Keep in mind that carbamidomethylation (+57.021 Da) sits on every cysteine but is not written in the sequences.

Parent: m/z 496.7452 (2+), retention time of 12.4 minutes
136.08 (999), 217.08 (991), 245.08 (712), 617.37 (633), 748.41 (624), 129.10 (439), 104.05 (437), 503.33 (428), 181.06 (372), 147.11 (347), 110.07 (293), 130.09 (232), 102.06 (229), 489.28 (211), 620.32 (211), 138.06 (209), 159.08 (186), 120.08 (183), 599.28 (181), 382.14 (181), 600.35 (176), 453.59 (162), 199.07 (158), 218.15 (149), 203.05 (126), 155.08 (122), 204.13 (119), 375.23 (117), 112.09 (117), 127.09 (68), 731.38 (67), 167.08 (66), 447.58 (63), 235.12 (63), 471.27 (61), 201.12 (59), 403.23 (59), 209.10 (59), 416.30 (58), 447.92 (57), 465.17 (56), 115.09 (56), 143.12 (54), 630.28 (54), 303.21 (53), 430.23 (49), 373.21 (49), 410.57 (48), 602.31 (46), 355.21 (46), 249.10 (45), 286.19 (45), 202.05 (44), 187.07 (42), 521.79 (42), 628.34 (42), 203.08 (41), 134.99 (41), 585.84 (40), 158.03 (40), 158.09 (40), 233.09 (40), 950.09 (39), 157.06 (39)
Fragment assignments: 147.11 [y1], 303.21 [y2], 416.30 [y3], 503.33 [y4], 617.37 [y5], 748.41 [y6], 245.08 [b2], 129.10 [y1-H2O], 130.09 [y1-NH3], 286.19 [y2-NH3], 600.35 [y5-NH3], 731.38 [y6-NH3], 430.23 [y7-H2O^2], 217.08 [a2], 201.12 [int. SL], 471.27 [int. NSLR], 102.06 [immonium E], 104.05 [immonium M], 112.09 [immonium R-NH3]
Putative peptide: DEMNSLRK
Confidence: almost certain
Modifications: none
Molecular formula: C39H69N13O15S
Explained intensity: 52%
Protein: Choline/ethanolamine kinase (Chkb, O55229)
Species: Mus musculus
Order not fixed by the main ion series: D1-E2

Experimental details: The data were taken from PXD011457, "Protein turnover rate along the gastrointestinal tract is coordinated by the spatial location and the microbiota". Sampled organism(s): Mus musculus. Conditions of this sample: treatment: germ-free. Proteins were proteolysed with trypsin. Fragmentation was done with HCD.